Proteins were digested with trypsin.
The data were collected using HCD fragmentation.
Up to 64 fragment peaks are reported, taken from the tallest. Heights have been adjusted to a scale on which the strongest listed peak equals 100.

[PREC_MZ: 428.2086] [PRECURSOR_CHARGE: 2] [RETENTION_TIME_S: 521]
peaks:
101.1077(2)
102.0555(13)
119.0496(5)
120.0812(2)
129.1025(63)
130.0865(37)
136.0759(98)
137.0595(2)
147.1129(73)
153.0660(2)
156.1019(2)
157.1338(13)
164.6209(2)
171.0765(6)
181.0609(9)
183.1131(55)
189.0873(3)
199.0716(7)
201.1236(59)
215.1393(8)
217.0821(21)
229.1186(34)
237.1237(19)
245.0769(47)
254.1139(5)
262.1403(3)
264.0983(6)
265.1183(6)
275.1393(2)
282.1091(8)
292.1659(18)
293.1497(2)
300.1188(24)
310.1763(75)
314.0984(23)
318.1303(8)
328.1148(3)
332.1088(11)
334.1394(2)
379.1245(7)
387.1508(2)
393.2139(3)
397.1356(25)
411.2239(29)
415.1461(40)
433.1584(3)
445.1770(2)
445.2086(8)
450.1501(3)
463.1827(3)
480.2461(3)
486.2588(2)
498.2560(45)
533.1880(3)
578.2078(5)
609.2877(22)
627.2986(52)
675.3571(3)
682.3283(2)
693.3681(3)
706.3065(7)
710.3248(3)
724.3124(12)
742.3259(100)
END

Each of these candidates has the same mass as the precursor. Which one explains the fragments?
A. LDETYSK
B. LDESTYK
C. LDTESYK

Option: B; peptide: LDESTYK. Matched b and y fragment ions: 5 for A, 7 for B and 5 for C.

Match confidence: very strong
Labelled peaks: 742.3259 (y6), 136.0759 (imm. Y), 310.1763 (y2), 147.1129 (y1), 129.1025 (y1-H2O), 201.1236 (a2), 627.2986 (y5), 245.0769 (DE internal), 498.2560 (y4), 130.0865 (y1-NH3), 229.1186 (b2), 411.2239 (y3), 300.1188 (EST-H2O internal), 314.0984 (DES-H2O internal), 609.2877 (y5-H2O), 217.0821 (ES internal), 237.1237 (TY-CO internal), 292.1659 (y2-H2O), 102.0555 (imm. E), 724.3124 (y6-H2O), 332.1088 (DES internal), 318.1303 (EST internal), 199.0716 (ES-H2O internal), 171.0765 (ST-H2O internal), 265.1183 (TY internal), 480.2461 (y4-H2O), 189.0873 (ST internal), 433.1584 (DEST internal), 393.2139 (y3-H2O), 293.1497 (y2-NH3), 101.1077 (imm. K)